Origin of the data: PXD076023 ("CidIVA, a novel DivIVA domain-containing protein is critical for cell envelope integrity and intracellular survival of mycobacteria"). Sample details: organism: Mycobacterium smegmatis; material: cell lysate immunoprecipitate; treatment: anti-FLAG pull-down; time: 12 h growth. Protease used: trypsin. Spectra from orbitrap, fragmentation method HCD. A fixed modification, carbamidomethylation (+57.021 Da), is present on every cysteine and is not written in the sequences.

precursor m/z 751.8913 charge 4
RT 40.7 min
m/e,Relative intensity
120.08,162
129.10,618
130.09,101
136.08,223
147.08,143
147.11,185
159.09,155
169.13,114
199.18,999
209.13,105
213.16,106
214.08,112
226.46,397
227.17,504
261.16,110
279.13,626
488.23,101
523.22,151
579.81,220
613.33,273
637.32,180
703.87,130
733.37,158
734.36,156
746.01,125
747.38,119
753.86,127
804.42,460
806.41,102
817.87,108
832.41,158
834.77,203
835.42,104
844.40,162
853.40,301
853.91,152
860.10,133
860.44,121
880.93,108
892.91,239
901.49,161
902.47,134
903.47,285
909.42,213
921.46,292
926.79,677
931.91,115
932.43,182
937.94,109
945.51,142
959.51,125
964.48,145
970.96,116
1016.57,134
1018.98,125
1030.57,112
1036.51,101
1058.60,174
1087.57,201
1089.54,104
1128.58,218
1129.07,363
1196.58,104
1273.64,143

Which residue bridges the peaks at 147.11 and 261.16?
Taking the difference yields 114.05, in agreement with asparagine (N), residue mass 114.04.

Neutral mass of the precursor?
3003.536 Da, the result of (m/z minus 1.00728) times 4.

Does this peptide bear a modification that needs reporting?
Modifications to report: none.

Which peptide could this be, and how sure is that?
ILAEANHPLVIQAETMDAGADKAAELANK
Posterior probability: 0.98

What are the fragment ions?
199.18: a2
926.79: y27(3+)
129.10: y1-18
227.17: b2
853.40: y17(2+)
579.81: y12(2+)
1128.58: y22(2+)
1087.57: y11
147.11: y1
637.32: y13(2+)
1058.60: b10
844.40: y17-18(2+)
964.48: y28(3+)
1273.64: y13
860.10: y25(3+)
959.51: y9
747.38: parent-18(4+)
1030.57: y10
261.16: y2
817.87: y16(2+)
130.09: y1-17